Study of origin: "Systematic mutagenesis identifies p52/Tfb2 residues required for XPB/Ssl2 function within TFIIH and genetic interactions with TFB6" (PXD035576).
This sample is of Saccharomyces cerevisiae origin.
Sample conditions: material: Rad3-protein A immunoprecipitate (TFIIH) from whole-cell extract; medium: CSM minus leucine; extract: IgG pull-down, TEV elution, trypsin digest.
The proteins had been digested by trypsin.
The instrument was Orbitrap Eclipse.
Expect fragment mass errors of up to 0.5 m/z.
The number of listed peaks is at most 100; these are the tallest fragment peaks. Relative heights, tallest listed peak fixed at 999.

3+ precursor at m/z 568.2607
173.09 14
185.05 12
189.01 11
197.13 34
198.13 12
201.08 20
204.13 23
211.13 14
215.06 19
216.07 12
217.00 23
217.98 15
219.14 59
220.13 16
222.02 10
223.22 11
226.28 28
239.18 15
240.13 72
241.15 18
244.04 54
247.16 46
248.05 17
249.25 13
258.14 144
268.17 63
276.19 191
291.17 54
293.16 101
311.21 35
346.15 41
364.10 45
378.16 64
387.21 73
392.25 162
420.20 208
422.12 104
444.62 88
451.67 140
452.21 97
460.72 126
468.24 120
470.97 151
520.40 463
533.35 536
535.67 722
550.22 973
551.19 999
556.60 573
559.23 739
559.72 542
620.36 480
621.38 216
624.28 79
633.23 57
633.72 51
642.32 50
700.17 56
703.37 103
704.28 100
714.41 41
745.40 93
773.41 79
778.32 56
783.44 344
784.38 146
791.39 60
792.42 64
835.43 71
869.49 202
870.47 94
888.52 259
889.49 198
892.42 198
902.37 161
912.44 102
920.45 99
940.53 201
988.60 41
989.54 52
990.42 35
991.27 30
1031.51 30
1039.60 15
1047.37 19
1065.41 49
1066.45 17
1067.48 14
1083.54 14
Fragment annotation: 420.20 y4, 533.35 y5, 620.36 y6, 783.44 y7, 392.25 y7++, 912.44 y8, 258.14 b2, 791.39 b7, 920.45 b8, 460.72 b8++, 642.32 b11++, 714.41 y13-H2O++, 240.13 b2-H2O, 773.41 b7-H2O, 387.21 b7-H2O++, 902.37 b8-H2O, 451.67 b8-H2O++, 621.38 y6 13C, 784.38 y7 13C
Candidates, best first:
  EKSTESEEYSIDSAK 99%
Modifications: none | Molecular formula: C70H111N17O32 | Intensity explained: 27% | Protein's organism: Saccharomyces cerevisiae | Precursor neutral mass: 1701.760 Da | Order not shown by the fragments: E1-K2, S3-E7, D12-K15